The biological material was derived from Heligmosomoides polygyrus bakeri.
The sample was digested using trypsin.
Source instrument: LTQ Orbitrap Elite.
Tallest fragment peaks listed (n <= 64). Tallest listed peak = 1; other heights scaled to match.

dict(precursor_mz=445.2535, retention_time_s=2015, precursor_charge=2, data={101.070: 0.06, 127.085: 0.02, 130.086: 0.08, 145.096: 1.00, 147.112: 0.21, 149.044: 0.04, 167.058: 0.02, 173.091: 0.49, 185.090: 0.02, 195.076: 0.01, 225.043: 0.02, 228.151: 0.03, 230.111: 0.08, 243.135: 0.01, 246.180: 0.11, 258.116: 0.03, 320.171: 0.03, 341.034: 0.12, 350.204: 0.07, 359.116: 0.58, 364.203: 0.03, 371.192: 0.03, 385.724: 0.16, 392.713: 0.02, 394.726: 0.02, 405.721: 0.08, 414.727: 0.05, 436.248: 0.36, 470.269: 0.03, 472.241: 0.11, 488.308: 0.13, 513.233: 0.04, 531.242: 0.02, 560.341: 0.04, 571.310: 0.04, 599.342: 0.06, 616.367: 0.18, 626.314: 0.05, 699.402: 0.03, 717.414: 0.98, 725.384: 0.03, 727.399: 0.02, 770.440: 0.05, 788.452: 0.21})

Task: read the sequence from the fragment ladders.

Precursor (2+) at m/z 445.2535: neutral mass 888.492 Da.

The y series is read from the C-terminus and starts from water plus a proton (19.018):
y1 147.112: +128.094 = K
y2 246.180: +99.068 = V
y4 488.308: +242.128 = a gap consistent with E + L/I, or K + N
y5 616.367: +128.059 = Q
y6 717.414: +101.047 = T
y7 788.452: +71.038 = A
Subtract the last y ion from the whole peptide (MH+): 101.05 = T

b series, N-terminal end first, starting from the mass of a proton (1.007):
b2 173.091: +172.084 = a gap consistent with A + T
b(n) 531.242: +358.151 = a stretch of undetermined residues
Whole peptide (MH+, less water) minus the last b ion: 340.25 = a stretch of undetermined residues

Given the precursor mass, the b ion at 531.242 and the y ion at 488.308 break bonds that are 129.04 apart: E
Given the precursor mass, the b ion at 531.242 and the y ion at 246.180 break bonds that are 113.08 apart: L/I

Peptide match TATQEIVK; calc. mass 888.492 Da. Caveat: nothing in these steps tells L from I.

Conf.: 99%
Labelled peaks:
101.070 immonium Q
130.086 y(1)-17
145.096 a(2)
147.112 y(1)
173.091 b(2)
230.111 int. TQ
243.135 int. EI
246.180 y(2)
350.204 y(6)-18^2+
371.192 int. QEI
385.724 y(7)-18^2+
394.726 y(7)^2+
436.248 parent-18^2+
472.241 int. TQEI
488.308 y(4)
513.233 b(5)-18
531.242 b(5)
599.342 y(5)-17
616.367 y(5)
626.314 b(6)-18
699.402 y(6)-18
717.414 y(6)
725.384 b(7)-18
770.440 y(7)-18
788.452 y(7)